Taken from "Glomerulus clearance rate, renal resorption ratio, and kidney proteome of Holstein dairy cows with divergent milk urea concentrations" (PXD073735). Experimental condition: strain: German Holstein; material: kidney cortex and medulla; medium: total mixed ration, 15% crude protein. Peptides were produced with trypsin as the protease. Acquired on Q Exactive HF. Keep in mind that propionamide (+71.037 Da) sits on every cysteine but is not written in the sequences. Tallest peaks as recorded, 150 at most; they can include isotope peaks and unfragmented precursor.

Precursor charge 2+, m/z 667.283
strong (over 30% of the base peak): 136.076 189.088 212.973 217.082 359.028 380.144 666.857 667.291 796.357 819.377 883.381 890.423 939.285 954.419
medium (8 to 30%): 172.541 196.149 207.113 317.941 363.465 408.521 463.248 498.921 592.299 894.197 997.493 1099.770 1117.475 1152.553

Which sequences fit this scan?
SEYASGM[+15.9949]ETGGTK, 0.99

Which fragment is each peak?
m/z 463.248: y5
m/z 592.299: y6
m/z 796.357: y8
m/z 883.381: y9
m/z 954.419: y10
m/z 1117.475: y11
m/z 217.082: b2
m/z 380.144: b3
m/z 819.377: y9-CH4SO
m/z 890.423: y10-CH4SO
m/z 189.088: a2
m/z 136.076: Y immonium

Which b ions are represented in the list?
b2 and b3.

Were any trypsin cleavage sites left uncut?
None were missed.

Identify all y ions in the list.
y5, y6, y8, y9, y10 and y11.